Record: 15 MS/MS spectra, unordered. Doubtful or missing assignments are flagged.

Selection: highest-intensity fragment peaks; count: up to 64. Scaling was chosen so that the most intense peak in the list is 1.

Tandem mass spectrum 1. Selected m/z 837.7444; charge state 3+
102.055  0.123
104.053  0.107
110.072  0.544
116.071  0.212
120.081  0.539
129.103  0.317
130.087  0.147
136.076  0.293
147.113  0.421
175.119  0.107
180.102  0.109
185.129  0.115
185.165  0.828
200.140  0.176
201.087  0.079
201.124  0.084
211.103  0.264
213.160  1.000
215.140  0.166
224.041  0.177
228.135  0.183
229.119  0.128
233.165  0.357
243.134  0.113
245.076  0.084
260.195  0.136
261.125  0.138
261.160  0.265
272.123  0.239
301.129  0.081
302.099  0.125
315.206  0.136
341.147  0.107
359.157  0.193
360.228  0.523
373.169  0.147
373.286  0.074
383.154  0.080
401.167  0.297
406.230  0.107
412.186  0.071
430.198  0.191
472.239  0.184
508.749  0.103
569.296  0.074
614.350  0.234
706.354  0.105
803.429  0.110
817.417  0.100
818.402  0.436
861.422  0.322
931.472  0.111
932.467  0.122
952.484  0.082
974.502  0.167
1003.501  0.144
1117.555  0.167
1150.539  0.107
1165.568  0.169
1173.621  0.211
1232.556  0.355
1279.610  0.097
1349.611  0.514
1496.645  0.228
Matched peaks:
147.113,y1 +K
406.230,y4 +SAT
569.296,y5 +Y
706.354,y6 +H
1349.611,y12
1496.645,y13 +M[Oxidation]
213.160,b2 +VI
360.228,b3 +F
129.103,y1-H2O
130.087,y1-NH3
116.071,y2-NH3++
185.165,a2
185.129,internal IA
201.087,internal EA
233.165,internal IF-CO
261.125,internal IM[Oxidation]
261.160,internal IF
272.123,internal EAA
301.129,internal HY
359.157,internal ASEA
102.055,Imm-E
104.053,Imm-M
110.072,Imm-H
120.081,Imm-F
136.076,Imm-Y
ID: VIFIASEAAIM[Oxidation]PSQEMAHYSATK
ID confidence: 85%

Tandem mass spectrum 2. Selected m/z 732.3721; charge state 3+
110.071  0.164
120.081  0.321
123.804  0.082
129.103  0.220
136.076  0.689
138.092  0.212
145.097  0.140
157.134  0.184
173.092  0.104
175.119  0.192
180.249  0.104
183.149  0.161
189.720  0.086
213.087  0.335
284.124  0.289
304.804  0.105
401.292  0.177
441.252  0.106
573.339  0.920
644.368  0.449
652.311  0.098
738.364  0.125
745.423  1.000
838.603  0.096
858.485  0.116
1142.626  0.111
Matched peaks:
175.119,y1 +R
401.292,y3 +II
573.339,y5 +GD
644.368,y6 +A
745.423,y7 +T
145.097,internal TA-CO
173.092,internal TA
213.087,internal PD
284.124,internal PDA
136.076,Imm-Y
ID: GAYGGYVLGSEPDAITAGDIIR
ID confidence: 60%

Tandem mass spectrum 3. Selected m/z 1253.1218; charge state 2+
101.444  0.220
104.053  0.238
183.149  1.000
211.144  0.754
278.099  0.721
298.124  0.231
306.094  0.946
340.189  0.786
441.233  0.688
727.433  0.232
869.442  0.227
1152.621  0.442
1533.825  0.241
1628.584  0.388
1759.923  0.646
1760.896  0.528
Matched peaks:
869.442,y8
1152.621,y11 +GLI
1533.825,y15
1759.923,y17 +PE
306.094,b2 +MC[+71.0371]
278.099,a2
183.149,internal PI-CO
211.144,internal PI
340.189,internal PIE
441.233,internal PIET
104.053,Imm-M
ID: MC[+71.0371]PIETPEGPNIGLINSLSSYAK
ID confidence: 60%

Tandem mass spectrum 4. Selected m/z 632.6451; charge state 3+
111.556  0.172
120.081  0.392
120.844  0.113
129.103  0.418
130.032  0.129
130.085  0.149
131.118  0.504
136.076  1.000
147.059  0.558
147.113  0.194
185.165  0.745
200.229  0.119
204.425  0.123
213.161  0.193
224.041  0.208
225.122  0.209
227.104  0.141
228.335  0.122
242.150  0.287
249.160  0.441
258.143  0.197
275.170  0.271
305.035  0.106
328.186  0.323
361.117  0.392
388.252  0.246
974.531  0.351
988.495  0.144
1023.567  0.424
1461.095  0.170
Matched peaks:
147.113,y1 +K
275.170,y2 +Q
388.252,y3 +I
974.531,y8
213.161,b2 +VI
328.186,b3 +D
129.103,y1-H2O
130.085,y1-NH3
258.143,y2-NH3
185.165,a2
227.104,internal PE
242.150,internal IQ
361.117,internal C[+71.0371]AD
120.081,Imm-F
136.076,Imm-Y
ID: VIDAYC[+71.0371]ADPENFVIQK
ID confidence: 90%

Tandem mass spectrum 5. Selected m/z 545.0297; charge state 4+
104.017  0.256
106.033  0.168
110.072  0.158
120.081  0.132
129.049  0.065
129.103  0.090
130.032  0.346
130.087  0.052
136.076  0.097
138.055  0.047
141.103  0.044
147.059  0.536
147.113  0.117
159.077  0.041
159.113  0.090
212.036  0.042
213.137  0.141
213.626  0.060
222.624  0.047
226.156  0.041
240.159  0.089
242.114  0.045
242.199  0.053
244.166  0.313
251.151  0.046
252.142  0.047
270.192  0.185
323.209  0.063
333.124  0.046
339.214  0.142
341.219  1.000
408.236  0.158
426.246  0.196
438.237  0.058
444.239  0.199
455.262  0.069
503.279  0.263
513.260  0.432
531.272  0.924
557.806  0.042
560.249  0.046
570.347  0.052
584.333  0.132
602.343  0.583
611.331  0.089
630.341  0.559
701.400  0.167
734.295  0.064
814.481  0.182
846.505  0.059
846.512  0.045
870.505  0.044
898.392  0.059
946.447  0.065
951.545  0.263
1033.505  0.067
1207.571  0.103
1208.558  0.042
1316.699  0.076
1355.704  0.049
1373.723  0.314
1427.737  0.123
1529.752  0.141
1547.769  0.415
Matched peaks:
147.113,y1 +K
244.166,y2 +P
341.219,y3 +P
455.262,y4 +N
701.400,y6 +VF
814.481,y7 +L
951.545,y8 +H
557.806,y9++ +Y
1316.699,y11 +TT
1373.723,y12 +G
1547.769,y13 +C[+71.0371]
270.192,b2 +RI
444.239,b3 +C[+71.0371]
222.624,b3++
531.272,b4 +S
630.341,b5 +V
129.103,y1-H2O
130.087,y1-NH3
226.156,y2-H2O
323.209,y3-H2O
438.237,y4-NH3
1355.704,y12-H2O
1529.752,y13-H2O
513.260,b4-H2O
1208.558,b10-H2O
242.199,a2
503.279,a4
602.343,a5
159.077,internal GT
251.151,internal HL
333.124,internal C[+71.0371]GT
110.072,Imm-H
120.081,Imm-F
136.076,Imm-Y
ID: RIC[+71.0371]SVC[+71.0371]GTTYHLVFNPPK
ID confidence: 90%

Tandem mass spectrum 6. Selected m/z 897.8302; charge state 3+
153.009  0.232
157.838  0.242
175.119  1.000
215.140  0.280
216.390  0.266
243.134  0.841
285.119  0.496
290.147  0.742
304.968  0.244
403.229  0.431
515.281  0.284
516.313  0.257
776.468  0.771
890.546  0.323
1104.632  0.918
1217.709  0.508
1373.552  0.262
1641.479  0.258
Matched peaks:
175.119,y1 +R
290.147,y2 +D
403.229,y3 +I
516.313,y4 +L
776.468,y6 +FL
1104.632,y9 +NTI
1217.709,y10 +L
243.134,b2 +EL
215.140,a2
ID: ELIQNAFGSLSQSVLNTIFLLIDR
ID confidence: 90%

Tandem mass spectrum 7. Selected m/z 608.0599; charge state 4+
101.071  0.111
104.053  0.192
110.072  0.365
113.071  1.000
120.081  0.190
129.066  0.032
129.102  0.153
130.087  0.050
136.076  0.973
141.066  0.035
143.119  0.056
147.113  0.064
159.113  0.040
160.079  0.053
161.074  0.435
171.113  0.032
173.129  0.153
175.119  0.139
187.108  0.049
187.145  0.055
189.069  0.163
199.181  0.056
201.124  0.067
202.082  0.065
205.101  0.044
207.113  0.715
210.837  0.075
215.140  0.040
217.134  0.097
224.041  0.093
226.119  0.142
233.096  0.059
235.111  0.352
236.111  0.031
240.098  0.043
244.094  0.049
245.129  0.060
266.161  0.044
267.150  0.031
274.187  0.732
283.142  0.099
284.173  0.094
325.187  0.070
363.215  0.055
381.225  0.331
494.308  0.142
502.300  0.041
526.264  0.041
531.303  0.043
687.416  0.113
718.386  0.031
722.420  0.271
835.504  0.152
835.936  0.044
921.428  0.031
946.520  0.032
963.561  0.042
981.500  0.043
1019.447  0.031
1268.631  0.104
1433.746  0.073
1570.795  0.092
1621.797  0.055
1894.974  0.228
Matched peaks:
175.119,y1 +R
274.187,y2 +V
502.300,y4 +LD
687.416,y6 +GK
1433.746,y12
1570.795,y13 +H
1894.974,y16 +PQV
235.111,b2 +AY
207.113,a2
159.113,internal VS-CO
187.108,internal VS
202.082,internal SN
226.119,internal PQ
244.094,internal NE
325.187,internal PQV
101.071,Imm-Q
110.072,Imm-H
120.081,Imm-F
136.076,Imm-Y
ID: AYVSNPQVHFDLNEQGKLDVR
ID confidence: 90%

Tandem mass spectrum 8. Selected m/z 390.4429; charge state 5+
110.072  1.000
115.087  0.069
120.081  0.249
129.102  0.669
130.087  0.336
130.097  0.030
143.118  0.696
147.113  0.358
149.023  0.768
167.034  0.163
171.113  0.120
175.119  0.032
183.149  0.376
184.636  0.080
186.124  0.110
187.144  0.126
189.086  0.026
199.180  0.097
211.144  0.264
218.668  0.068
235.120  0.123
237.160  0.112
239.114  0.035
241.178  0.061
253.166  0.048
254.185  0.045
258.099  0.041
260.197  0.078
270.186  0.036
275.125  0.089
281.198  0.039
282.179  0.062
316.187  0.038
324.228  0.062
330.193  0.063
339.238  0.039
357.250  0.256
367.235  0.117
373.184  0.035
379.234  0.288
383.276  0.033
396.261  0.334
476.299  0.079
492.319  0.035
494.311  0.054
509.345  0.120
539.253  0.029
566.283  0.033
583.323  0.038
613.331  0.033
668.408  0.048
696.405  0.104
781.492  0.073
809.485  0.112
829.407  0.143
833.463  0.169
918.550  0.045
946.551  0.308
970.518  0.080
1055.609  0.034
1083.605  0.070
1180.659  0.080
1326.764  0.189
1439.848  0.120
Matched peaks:
147.113,y1 +K
260.197,y2 +L
357.250,y3 +P
494.311,y4 +H
316.187,y5++ +H
1326.764,y11
1439.848,y12 +I
186.124,b2 +GK
396.261,b4 +PL
509.345,b5 +I
129.102,y1-H2O
130.087,y1-NH3
339.238,y3-H2O
476.299,y4-H2O
379.234,b4-NH3
492.319,b5-NH3
324.228,internal PLI
383.276,internal IIR
110.072,Imm-H
ID: GKPLIIIRPESLHHPLK
ID confidence: 99%

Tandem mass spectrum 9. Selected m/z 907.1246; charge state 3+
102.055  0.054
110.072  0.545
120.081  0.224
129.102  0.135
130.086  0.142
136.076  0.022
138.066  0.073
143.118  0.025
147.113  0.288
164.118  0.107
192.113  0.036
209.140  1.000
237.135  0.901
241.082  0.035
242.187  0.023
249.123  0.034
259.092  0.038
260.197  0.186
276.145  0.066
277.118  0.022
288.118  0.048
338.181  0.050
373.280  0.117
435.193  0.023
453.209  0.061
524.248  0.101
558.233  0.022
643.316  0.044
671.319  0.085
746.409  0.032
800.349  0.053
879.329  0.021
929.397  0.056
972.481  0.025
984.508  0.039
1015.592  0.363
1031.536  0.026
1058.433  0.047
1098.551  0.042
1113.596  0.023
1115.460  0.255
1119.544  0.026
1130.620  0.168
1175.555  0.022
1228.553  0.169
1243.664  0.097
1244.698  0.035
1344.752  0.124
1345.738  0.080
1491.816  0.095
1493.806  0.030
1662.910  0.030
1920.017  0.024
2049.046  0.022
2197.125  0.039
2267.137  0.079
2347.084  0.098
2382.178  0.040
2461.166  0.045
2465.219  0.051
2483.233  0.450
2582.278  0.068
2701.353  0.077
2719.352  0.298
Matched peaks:
147.113,y1 +K
260.197,y2 +L
373.280,y3 +I
1015.592,y9
1130.620,y10 +D
1344.752,y12 +TL
1491.816,y13 +F
746.409,y13++
1920.017,y17
2049.046,y18 +E
1098.551,y19++ +F
2267.137,y20 +A
2382.178,y21 +D
2483.233,y22 +T
2582.278,y23 +V
237.135,b2 +HV
338.181,b3 +T
453.209,b4 +D
524.248,b5 +A
671.319,b6 +F
800.349,b7 +E
929.397,b8 +E
1058.433,b9 +E
1115.460,b10 +G
558.233,b10++
1228.553,b11 +I
2347.084,b21
129.102,y1-H2O
130.086,y1-NH3
242.187,y2-H2O
1113.596,y10-NH3
2465.219,y22-H2O
435.193,b4-H2O
209.140,a2
643.316,a6
2719.352,precursor
241.082,internal EE-H2O
249.123,internal FT
259.092,internal EE
277.118,internal FE
288.118,internal TDA
102.055,Imm-E
110.072,Imm-H
120.081,Imm-F
ID: HVTDAFEEEGIFTLDGSNRLDILK
ID confidence: 99%

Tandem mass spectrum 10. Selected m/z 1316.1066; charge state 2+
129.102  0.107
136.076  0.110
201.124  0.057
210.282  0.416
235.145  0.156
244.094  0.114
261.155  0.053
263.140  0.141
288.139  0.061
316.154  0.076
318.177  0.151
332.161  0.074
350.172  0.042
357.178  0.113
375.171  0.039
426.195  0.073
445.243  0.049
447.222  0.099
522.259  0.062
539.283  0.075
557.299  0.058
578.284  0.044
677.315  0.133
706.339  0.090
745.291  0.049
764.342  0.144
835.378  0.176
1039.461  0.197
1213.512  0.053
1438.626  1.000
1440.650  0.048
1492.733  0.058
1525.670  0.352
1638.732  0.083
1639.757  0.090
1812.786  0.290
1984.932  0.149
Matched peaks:
261.155,y2 +NK
318.177,y3 +G
447.222,y4 +E
677.315,y6 +TE
764.342,y7 +S
835.378,y8 +A
1039.461,y10 +GF
1213.512,y11 +C[+71.0371]
1438.626,y13 +PQ
1525.670,y14 +S
1638.732,y15 +L
1812.786,y16 +C[+71.0371]
263.140,b2 +YV
350.172,b3 +S
578.284,b5 +LD
706.339,b6 +Q
129.102,y1-H2O
332.161,b3-H2O
445.243,b4-H2O
235.145,a2
201.124,internal SL
244.094,internal DQ
288.139,internal LC[+71.0371]
357.178,internal LDQ
375.171,internal C[+71.0371]LS
136.076,Imm-Y
ID: YVSLDQLC[+71.0371]LSPQC[+71.0371]GFASTEEGNK
ID confidence: 90%

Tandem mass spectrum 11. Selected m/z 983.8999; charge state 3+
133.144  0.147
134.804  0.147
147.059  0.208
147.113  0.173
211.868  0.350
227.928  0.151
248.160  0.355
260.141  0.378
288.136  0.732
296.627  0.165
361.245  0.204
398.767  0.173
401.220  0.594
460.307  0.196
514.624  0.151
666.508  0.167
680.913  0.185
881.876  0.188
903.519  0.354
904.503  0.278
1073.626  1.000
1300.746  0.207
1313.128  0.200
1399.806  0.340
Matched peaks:
147.113,y1 +K
248.160,y2 +T
361.245,y3 +I
460.307,y4 +V
903.519,y8
1073.626,y10 +GI
1300.746,y12 +NL
1399.806,y13 +V
288.136,b2 +C[+71.0371]L
401.220,b3 +L
147.059,a1
260.141,a2
ID: C[+71.0371]LLAGIRPEIAQTIVNLGIDLSQVITK
ID confidence: 90%

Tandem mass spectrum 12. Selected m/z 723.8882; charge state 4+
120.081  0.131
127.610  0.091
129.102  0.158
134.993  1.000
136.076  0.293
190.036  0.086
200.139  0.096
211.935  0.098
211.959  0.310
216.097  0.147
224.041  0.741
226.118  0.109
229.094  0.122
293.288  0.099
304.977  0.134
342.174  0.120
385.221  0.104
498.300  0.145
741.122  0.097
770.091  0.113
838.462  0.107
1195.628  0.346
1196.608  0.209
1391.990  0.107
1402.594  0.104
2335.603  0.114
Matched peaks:
385.221,y3 +THK
498.300,y4 +I
1195.628,y11
200.139,b2 +KA
129.102,y1-H2O
838.462,b8-H2O
ID: KAELDISVTNTAINNLPSDADIVITHK
ID confidence: 60%

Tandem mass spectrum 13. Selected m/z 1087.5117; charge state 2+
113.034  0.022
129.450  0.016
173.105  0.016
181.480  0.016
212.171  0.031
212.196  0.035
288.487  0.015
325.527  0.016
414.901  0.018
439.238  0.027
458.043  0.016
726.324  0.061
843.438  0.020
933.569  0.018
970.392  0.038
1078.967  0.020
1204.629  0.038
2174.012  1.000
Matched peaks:
1204.629,y10
726.324,b6
970.392,b8 +ED
2174.012,precursor
ID: SFRGYDEDEVNEFLAQVR
ID confidence: 60%

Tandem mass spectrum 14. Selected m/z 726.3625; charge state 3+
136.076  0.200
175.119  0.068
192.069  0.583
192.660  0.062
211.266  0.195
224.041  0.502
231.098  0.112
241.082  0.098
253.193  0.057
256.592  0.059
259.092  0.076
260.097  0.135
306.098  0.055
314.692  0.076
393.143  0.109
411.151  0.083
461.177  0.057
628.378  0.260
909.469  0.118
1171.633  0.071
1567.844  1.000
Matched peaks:
175.119,y1 +R
628.378,y6
314.692,y6++
1567.844,y16
909.469,y18++ +SY
259.092,b2 +EE
241.082,b2-H2O
231.098,a2
136.076,Imm-Y
ID: EETSYPASAAGDKEIPVTGVR
ID confidence: 90%

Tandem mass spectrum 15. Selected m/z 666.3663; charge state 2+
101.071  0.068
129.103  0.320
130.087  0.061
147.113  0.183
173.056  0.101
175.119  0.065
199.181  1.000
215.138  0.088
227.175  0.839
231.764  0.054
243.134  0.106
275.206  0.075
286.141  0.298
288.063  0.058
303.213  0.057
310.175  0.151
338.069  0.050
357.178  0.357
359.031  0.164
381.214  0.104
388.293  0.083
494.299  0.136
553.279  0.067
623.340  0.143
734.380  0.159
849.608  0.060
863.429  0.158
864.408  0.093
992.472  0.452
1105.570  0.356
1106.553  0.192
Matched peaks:
147.113,y1 +K
275.206,y2 +K
388.293,y3 +I
734.380,y6 +GC[+71.0371]D
863.429,y7 +E
992.472,y8 +E
1105.570,y9 +I
553.279,y9++
227.175,b2 +LL
129.103,y1-H2O
130.087,y1-NH3
199.181,a2
215.138,internal IE-CO
243.134,internal IE
ID: LLIEEGC[+71.0371]DIKK
ID confidence: 90%

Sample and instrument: The analysed material came from Bacillus subtilis subsp. subtilis str. 168. Proteins were digested with trypsin. The spectra were recorded on Q Exactive.